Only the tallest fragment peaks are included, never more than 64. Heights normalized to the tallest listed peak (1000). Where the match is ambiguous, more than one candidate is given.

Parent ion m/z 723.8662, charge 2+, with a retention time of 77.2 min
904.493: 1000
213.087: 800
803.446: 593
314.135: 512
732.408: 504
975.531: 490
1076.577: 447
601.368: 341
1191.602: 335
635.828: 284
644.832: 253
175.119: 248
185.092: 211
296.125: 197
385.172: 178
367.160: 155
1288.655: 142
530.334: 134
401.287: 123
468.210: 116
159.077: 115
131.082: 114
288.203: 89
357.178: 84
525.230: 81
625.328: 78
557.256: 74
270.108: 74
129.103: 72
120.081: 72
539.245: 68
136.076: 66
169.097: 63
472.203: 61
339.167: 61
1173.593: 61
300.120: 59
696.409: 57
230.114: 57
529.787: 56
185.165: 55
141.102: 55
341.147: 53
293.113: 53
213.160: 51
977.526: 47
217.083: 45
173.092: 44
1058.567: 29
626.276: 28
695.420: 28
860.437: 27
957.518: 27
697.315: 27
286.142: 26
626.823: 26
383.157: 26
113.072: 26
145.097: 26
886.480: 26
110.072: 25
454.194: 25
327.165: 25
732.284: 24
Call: ASPDTATAMAELIR (prob. 99%)
PTMs: none | Elemental formula: C60H103N17O22S | Theoretical neutral mass: 1445.7184 Da | Share of listed intensity explained: 83% | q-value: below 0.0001 | Organism: Paracoccus denitrificans | Observed mass: 1445.718 Da
Fragment annotation: 904.493 (y8), 213.087 (int. PD), 803.446 (y7), 314.135 (int. PDT), 732.408 (y6), 975.531 (y9), 1076.577 (y10), 601.368 (y5), 1191.602 (y11), 635.828 (y12-18^2), 644.832 (y12^2), 175.119 (y1), 185.092 (int. SP), 296.125 (int. PDT-18), 385.172 (int. PDTA), 1288.655 (y12), 530.334 (y4), 401.287 (y3), 159.077 (b2), 131.082 (a2), 288.203 (y2), 525.230 (b6-18), 557.256 (int. PDTATA), 472.203 (b5), 1173.593 (y11-18), 300.120 (int. SPD), 529.787 (y10-18^2), 217.083 (int. DT), 173.092 (int. TA), 1058.567 (y10-18), 626.276 (b7-18), 957.518 (y9-18), 697.315 (b8-18), 145.097 (int. TA-28), 886.480 (y8-18), 454.194 (b5-18)

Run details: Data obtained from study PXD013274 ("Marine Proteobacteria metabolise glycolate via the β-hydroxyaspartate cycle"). Biological source: Paracoccus denitrificans PD1222. Conditions of this sample: strain: PD1222; material: cells; time: mid-exponential phase; extract: SDS lysate, tryptic peptides (SP3). Digest: trypsin. Mass spectrometer: Q Exactive.